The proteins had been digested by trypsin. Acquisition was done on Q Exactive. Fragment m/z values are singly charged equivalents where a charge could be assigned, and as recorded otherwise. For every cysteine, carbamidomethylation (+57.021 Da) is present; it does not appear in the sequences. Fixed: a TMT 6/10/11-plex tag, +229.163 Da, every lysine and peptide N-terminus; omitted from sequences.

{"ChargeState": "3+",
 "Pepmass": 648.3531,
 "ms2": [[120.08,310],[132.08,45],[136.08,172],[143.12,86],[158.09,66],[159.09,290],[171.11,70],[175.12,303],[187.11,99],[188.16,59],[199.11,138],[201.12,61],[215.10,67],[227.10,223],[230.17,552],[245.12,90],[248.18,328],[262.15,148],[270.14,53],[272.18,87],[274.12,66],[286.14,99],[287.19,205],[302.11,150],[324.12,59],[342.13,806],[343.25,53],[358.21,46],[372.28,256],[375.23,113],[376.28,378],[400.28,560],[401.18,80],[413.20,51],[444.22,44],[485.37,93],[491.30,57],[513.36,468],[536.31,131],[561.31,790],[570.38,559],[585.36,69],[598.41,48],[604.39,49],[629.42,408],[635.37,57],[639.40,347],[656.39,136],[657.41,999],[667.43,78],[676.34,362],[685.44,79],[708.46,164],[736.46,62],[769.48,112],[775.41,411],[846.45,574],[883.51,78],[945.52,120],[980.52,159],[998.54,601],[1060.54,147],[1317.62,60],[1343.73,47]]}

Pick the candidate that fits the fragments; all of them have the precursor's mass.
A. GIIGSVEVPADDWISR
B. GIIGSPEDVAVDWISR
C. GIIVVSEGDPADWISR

B

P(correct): 99%
Explained peaks: 143.12 is internal-IG-CO, 158.09 is y1-NH3, 159.09 is immonium W, 171.11 is internal-IG, 175.12 is y1, 187.11 is internal-DV-CO, 199.11 is internal-PE-CO, 201.12 is internal-IS, 215.10 is internal-DV, 227.10 is internal-PE, 230.17 is cleaved tag, 245.12 is y2-NH3, 262.15 is y2, 274.12 is internal-DW-CO, 286.14 is internal-DVA, 287.19 is b1, 302.11 is internal-DW, 324.12 is internal-PED-H2O, 342.13 is internal-PED, 358.21 is y3-NH3, 372.28 is a2, 375.23 is y3, 400.28 is b2, 401.18 is internal-VDW, 485.37 is a3, 513.36 is b3, 561.31 is y4, 570.38 is b4, 629.42 is a5, 639.40 is b5-H2O, 657.41 is b5, 676.34 is y5, 736.46 is b6-H2O, 775.41 is y6, 846.45 is y7, 883.51 is b7, 945.52 is y8, 980.52 is b8-H2O, 998.54 is b8, 1060.54 is y9